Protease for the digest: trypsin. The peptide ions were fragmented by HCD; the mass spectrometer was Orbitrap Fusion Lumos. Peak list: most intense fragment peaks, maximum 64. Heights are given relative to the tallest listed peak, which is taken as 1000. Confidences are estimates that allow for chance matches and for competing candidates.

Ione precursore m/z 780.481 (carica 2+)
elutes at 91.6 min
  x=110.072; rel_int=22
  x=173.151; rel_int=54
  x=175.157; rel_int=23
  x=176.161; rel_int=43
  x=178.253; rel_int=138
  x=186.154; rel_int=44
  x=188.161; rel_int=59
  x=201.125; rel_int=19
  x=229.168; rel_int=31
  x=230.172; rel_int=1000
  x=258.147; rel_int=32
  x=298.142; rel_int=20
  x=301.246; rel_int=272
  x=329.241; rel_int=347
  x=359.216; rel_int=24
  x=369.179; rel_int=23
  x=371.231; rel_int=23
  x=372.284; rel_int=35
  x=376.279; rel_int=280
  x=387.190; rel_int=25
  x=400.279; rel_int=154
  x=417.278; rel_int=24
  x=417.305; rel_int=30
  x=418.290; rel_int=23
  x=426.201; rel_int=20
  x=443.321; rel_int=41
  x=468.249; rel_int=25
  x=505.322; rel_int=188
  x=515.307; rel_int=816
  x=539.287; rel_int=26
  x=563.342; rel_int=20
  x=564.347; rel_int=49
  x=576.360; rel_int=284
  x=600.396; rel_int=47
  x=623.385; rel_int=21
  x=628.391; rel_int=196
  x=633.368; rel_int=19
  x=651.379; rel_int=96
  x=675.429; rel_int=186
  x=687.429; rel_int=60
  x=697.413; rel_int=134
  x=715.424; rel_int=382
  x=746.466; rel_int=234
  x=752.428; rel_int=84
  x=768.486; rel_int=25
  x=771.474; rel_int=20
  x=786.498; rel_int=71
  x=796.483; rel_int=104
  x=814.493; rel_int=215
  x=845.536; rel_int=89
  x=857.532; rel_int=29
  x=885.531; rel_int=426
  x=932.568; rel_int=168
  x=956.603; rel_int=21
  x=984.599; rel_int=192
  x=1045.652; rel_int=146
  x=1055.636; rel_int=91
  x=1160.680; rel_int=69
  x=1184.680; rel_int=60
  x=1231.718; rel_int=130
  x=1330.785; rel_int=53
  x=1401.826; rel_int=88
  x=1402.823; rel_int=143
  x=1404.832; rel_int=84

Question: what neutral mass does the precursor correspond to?
1558.947 Da, calculated as (m/z − 1.00728) × 2.

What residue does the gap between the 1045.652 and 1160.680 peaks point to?
Observed difference: 115.028. Matching residue: aspartate (D). Residue mass: 115.027.

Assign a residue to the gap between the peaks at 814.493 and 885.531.
Observed difference: 71.038. Matching residue: alanine (A). Residue mass: 71.037.

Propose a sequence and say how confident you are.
{"(+229.16)-VADLSVAVAEK(+229.16)": "99%"}

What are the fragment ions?
201.125 = internal-LS, 230.172 = tag ion, 258.147 = internal-SVA, 301.246 = a1, 329.241 = b1, 371.231 = internal-LSVA, 372.284 = a2, 376.279 = y1, 387.190 = internal-ADLS, 400.279 = b2, 505.322 = y2, 515.307 = b3, 576.360 = y3, 600.396 = a4, 628.391 = b4, 675.429 = y4, 687.429 = a5, 697.413 = b5-H2O, 715.424 = b5, 746.466 = y5, 771.474 = p-H2O 2+, 786.498 = a6, 796.483 = b6-H2O, 814.493 = b6, 845.536 = y6, 857.532 = a7, 885.531 = b7, 932.568 = y7, 956.603 = a8, 984.599 = b8, 1045.652 = y8, 1055.636 = b9, 1160.680 = y9, 1184.680 = b10, 1231.718 = y10

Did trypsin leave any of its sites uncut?
Zero missed sites.

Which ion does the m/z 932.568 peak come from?
m/z 932.568 is due to y7, that is, the last 7 residues (SVAVAEK), charge 1+.

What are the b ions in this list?
b1, b2, b3, b4, b5, b6, b7, b8, b9 and b10.

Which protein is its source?
ATP synthase subunit b (atpF, Q24MN7), residues 127 to 137.